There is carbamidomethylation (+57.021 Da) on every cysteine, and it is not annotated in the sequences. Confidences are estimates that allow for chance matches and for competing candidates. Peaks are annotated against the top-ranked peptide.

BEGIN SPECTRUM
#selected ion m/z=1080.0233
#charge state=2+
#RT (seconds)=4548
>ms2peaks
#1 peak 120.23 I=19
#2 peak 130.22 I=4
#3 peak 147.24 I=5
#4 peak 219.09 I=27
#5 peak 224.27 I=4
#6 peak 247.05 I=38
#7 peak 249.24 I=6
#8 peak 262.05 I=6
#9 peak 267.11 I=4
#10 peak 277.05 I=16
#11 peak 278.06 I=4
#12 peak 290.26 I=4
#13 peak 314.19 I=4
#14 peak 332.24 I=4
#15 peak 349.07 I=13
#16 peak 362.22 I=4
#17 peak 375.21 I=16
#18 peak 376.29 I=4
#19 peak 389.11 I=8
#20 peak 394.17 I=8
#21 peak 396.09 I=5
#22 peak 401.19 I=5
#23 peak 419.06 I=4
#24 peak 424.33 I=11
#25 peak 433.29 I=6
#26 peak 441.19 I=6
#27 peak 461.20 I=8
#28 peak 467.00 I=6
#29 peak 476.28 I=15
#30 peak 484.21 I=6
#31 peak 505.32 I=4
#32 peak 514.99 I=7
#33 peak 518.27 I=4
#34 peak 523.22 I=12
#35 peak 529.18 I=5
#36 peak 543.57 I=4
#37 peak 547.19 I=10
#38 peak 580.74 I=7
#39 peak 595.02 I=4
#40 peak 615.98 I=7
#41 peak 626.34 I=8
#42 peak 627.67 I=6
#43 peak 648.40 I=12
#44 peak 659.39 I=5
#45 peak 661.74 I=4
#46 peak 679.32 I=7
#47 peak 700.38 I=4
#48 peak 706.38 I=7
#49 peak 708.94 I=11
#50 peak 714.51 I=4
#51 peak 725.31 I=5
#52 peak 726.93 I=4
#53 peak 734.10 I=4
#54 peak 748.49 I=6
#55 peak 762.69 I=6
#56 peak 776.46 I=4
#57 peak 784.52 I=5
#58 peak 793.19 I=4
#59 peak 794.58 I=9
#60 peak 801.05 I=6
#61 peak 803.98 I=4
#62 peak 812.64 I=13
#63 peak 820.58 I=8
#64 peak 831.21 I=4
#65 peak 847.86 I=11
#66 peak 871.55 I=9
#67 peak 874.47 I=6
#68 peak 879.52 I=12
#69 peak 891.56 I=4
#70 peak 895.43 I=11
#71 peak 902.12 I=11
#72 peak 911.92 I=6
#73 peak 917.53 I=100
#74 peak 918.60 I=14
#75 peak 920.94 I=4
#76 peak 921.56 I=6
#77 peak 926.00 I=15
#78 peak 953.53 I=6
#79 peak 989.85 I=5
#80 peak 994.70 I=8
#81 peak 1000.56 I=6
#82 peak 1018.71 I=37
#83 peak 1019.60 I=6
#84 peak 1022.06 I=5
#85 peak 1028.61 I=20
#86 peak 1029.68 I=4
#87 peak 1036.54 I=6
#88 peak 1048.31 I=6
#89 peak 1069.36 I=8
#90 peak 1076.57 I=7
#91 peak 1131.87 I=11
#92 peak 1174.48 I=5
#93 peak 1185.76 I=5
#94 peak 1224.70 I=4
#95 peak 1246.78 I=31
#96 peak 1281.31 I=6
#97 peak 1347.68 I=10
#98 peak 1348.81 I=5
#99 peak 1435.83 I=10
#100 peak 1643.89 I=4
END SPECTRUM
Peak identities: 120.23 Imm-F, 130.22 y1-NH3, 147.24 y1, 219.09 a2, 247.05 b2, 262.05 y2, 375.21 y3, 394.17 b3, 476.28 y4, 505.32 b4-H2O, 523.22 b4, 547.19 y5, 648.40 y6, 708.94 y14-H2O++, 725.31 b6, 784.52 a7, 794.58 b7-H2O, 812.64 b7, 820.58 y8, 895.43 b8-H2O, 917.53 y9, 918.60 y9 iso1, 1018.71 y10, 1019.60 y10 iso1, 1028.61 b9, 1029.68 b9 iso1, 1131.87 y11, 1224.70 b11-H2O, 1246.78 y12, 1347.68 y13, 1348.81 y13 iso1
Proposed sequence: VFFESDSTDLTPTATATLDK
Reliability: 0.99
Alternatives: none
Theoretical neutral mass: 2158.0318 Da; Precursor mass error: +0.1 ppm; Share of listed intensity explained: 53%; Bond coverage: 16 of 19; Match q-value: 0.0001; Observed mass: 2158.032 Da; Residues whose order the peaks leave open: V1-F2, S5-D6, T13-A14

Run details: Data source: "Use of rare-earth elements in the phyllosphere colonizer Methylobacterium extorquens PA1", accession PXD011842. Sample from Methylorubrum extorquens PA1. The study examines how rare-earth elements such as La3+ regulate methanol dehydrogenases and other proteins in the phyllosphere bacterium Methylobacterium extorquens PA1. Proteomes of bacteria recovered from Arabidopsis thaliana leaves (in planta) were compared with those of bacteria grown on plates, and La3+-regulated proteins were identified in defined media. Sample conditions: strain: PA1; material: bacterial cells. For digestion, trypsin was used. Instrument: Orbitrap Fusion; fragmentation: HCD. Fragment m/z values are accurate only to about 0.5.